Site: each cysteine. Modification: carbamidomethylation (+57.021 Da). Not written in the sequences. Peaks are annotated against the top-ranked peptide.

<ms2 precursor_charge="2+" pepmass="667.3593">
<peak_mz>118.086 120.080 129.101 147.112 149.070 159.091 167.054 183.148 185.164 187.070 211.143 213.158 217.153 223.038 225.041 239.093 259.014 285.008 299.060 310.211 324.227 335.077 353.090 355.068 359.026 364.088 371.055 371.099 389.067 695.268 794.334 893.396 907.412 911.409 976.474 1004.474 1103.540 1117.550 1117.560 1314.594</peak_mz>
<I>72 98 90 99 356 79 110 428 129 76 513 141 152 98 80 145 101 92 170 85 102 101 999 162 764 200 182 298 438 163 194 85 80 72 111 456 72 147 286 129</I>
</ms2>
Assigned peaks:
118.086,y1
183.148,a2
211.143,b2
217.153,y2
310.211,int PLV
324.227,b3
893.396,y10-H2O
911.409,y10
1117.560,b12
Shortlist:
  LPLVGGHEGAGEVV 0.75

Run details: Taxon: Saccharomycopsis capsularis. Sample details: strain: CBS 5064; material: cells; treatment: sporulation conditions; medium: YM agar; time: 24 days at 25 °C. Digestion of the proteins employed trypsin. Instrument for these spectra: Q Exactive. Note that fragments of known charge are reported as if singly charged.